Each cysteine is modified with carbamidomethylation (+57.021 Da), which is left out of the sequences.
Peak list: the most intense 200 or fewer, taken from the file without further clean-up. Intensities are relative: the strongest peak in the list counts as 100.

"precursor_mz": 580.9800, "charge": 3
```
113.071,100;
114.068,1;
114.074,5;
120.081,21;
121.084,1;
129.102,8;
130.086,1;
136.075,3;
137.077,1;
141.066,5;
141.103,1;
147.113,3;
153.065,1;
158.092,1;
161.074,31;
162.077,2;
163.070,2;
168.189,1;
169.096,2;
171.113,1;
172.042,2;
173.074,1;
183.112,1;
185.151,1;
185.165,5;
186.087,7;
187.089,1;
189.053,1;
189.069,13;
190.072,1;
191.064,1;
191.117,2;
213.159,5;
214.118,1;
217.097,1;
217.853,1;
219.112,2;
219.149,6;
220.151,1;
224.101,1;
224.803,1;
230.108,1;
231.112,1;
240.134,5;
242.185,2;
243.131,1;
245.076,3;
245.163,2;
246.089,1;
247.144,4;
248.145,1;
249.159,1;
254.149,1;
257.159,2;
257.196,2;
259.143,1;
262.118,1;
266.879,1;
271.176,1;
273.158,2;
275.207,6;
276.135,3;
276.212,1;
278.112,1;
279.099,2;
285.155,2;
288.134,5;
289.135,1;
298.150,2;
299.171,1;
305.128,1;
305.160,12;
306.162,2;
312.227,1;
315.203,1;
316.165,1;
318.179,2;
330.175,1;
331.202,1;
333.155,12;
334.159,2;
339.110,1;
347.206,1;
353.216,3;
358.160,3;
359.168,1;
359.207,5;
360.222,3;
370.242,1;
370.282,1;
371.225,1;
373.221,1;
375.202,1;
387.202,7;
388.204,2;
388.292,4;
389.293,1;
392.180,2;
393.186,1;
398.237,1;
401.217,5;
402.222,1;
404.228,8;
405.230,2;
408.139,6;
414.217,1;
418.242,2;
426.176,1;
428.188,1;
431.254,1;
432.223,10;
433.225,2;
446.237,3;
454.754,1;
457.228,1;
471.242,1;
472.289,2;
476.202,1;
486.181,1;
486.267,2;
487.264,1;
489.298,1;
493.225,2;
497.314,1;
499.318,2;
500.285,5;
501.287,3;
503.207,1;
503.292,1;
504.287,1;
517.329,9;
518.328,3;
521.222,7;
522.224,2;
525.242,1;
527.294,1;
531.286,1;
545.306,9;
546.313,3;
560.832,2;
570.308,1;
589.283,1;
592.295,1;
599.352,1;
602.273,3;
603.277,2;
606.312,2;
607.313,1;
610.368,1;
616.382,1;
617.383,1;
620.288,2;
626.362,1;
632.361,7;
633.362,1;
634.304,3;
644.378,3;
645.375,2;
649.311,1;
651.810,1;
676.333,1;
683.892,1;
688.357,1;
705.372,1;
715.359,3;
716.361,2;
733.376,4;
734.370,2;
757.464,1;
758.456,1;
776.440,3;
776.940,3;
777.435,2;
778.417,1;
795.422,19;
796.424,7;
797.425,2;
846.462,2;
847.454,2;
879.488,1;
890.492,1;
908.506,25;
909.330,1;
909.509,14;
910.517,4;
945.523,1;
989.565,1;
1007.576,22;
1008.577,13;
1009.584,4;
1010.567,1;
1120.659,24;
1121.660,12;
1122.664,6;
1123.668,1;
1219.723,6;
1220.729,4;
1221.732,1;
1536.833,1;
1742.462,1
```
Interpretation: GMGGAFVLVLYDEIKK at M+1
ID confidence: highly likely
Also possible: n/a
Formula: C81H130N18O22S
Calculated monoisotopic mass: 1738.9328 Da
Intensity explained: 58%
Cleavages seen: 12 of 15
Precursor neutral mass: 1739.918 Da (M+1 peak)
Residues the ladder does not order: G1-M2, G4-F6
Interpreted peaks:
imm. F 120.081
imm. F isotope 121.084
y1-H2O 129.102
y1-NH3 130.086
imm. Y 136.075
imm. Y isotope 137.077
y1 147.113
a2 161.074
a2 isotope 162.077
int VL-CO 185.165
int GGA 186.087
int GGA isotope 187.089
b2 189.069
b2 isotope 190.072
int AF-CO 191.117
int VL 213.159
int AF 219.112
int FV-CO 219.149
int FV-CO isotope 220.151
int IK 242.185
int EI 243.131
int DE 245.076
b3 246.089
int FV 247.144
int FV isotope 248.145
y2-H2O 257.196
y2 275.207
int GAF 276.135
y2 isotope 276.212
int YD 279.099
int VLV 312.227
int AFV 318.179
int GGAF 333.155
int GGAF isotope 334.159
int DEI 358.160
y3-H2O 370.282
int GAFV 375.202
y3 388.292
y3 isotope 389.293
int LYD 392.180
int LYD isotope 393.186
int YDE 408.139
y7++ 454.754
a6 493.225
y4-H2O 499.318
b6-H2O 503.207
y8++ 504.287
y4 517.329
y4 isotope 518.328
b6 521.222
b6 isotope 522.224
y9++ 560.832
b7-H2O 602.273
b7-H2O isotope 603.277
y10++ 610.368
b7 620.288
y5 632.361
y5 isotope 633.362
a8 705.372
b8-H2O 715.359
b8-H2O isotope 716.361
b8 733.376
y14++ 776.440
y14++ isotope 776.940
y6 795.422
y6 isotope 796.424
y6 2nd isotope 797.425
y7-H2O 890.492
y7 908.506
y7 isotope 909.509
y7 2nd isotope 910.517
b10 945.523
y8-H2O 989.565
y8 1007.576
y8 isotope 1008.577
y8 2nd isotope 1009.584
y9 1120.659
y9 isotope 1121.660
y9 2nd isotope 1122.664
y9 3rd isotope 1123.668
y10 1219.723
y10 isotope 1220.729
y10 2nd isotope 1221.732

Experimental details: This sample is of Homo sapiens origin. Peptide fragmentation: HCD.